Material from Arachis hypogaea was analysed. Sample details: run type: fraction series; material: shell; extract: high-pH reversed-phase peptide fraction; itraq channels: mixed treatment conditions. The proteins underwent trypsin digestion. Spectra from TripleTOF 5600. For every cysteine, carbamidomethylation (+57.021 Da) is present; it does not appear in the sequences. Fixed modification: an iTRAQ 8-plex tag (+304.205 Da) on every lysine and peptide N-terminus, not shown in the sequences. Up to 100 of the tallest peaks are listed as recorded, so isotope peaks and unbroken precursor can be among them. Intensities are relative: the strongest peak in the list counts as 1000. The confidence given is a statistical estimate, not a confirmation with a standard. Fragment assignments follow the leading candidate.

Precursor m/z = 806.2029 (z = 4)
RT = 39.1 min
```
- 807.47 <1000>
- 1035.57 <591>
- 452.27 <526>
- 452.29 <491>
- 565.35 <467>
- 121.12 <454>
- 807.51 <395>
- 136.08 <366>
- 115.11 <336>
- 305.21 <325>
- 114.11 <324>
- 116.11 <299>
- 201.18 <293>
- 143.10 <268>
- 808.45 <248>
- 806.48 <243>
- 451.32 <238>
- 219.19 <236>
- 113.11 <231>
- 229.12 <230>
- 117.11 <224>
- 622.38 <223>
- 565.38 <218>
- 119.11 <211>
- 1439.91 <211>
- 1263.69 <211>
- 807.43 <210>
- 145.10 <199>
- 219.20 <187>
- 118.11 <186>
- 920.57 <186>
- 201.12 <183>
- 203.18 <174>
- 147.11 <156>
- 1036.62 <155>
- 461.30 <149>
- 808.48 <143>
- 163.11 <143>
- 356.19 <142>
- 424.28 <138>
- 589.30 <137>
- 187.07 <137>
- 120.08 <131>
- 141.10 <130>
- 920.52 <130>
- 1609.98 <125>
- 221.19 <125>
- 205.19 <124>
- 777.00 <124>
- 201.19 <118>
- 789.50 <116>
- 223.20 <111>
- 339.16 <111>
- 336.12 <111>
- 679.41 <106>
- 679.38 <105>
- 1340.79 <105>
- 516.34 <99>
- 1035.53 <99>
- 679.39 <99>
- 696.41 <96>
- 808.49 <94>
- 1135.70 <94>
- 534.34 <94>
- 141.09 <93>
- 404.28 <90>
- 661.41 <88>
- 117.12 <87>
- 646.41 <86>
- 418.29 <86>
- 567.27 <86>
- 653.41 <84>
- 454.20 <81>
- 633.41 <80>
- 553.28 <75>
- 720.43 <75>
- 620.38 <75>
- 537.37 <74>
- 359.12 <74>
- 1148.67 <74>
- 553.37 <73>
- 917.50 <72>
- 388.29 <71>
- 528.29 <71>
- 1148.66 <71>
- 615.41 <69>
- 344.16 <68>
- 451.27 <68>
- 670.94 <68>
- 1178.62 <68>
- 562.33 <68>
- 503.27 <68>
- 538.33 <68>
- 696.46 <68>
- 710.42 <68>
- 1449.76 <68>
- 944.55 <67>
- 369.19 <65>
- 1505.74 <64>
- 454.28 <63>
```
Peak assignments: 113.11: tag reporter, 114.11: tag reporter, 115.11: tag reporter, 116.11: tag reporter, 117.11: tag reporter, 117.12: tag reporter, 118.11: tag reporter, 119.11: tag reporter, 121.12: tag reporter, 136.08: immonium Y, 305.21: whole tag, 336.12: internal DGY, 356.19: internal LGGQ, 424.28: a1, 451.32: y1, 452.29: b1, 537.37: a2, 565.35: b2, 622.38: b3, 653.41: y3, 679.41: b4, 710.42: y4, 777.00: y9^2, 944.55: y12^2, 1035.57: b7, 1148.67: b8, 1263.69: b9, 1439.91: y8, 1449.76: b11
Assignment: FLGGQLDLDADGYIVTKPGTTK (prob. 99%)
Modified residues: only the fixed ones
Elemental formula: C125[13C]21H237N34[15N]3O43
Precursor mass error: -8.9 ppm
Intensity explained: 39%
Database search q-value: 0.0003
From protein: Thioredoxin reductase (Ahy_Scaffold1g107240, A0A444WV29)
Position in protein: 300-321
Precursor neutral mass: 3220.782 Da